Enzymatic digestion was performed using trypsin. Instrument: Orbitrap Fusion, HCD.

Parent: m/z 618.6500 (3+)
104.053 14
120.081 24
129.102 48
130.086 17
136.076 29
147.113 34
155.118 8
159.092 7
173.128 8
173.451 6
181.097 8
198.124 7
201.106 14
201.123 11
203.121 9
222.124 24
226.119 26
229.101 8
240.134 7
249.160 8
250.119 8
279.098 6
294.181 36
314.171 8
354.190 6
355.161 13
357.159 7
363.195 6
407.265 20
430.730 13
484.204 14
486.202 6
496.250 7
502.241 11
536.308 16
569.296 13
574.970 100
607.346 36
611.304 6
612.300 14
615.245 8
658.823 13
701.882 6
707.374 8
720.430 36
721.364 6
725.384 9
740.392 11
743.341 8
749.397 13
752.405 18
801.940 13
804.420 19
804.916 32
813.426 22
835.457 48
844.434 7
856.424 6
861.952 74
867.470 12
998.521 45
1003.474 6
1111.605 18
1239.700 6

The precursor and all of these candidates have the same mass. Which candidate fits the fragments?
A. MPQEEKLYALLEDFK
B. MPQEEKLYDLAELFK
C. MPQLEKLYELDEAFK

MPQEEKLYDLAELFK, choice B. Per candidate, the matched b and y ions number 15 for A, 19 for B and 7 for C.

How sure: almost certain, 99%
Peak labels: 147.113 y1 +K, 294.181 y2 +F, 407.265 y3 +L, 536.308 y4 +E, 607.346 y5 +A, 720.430 y6 +L, 835.457 y7 +D, 998.521 y8 +Y, 1111.605 y9 +L, 1239.700 y10 +K, 749.397 y12++ +EE, 813.426 y13++ +Q, 861.952 y14++ +P, 574.970 y14+++, 229.101 b2 +MP, 357.159 b3 +Q, 486.202 b4 +E, 615.245 b5 +E, 743.341 b6 +K, 856.424 b7 +L, 129.102 y1-H2O, 130.086 y1-NH3, 740.392 y12-H2O++, 804.420 y13-H2O++, 804.916 y13-NH3++, 201.106 a2, 198.124 PQ-CO internal, 226.119 PQ internal, 279.098 YD internal, 314.171 LAE internal, 355.161 PQE internal, 484.204 PQEE internal, 612.300 PQEEK internal, 725.384 PQEEKL internal, 104.053 immonium M, 120.081 immonium F, 136.076 immonium Y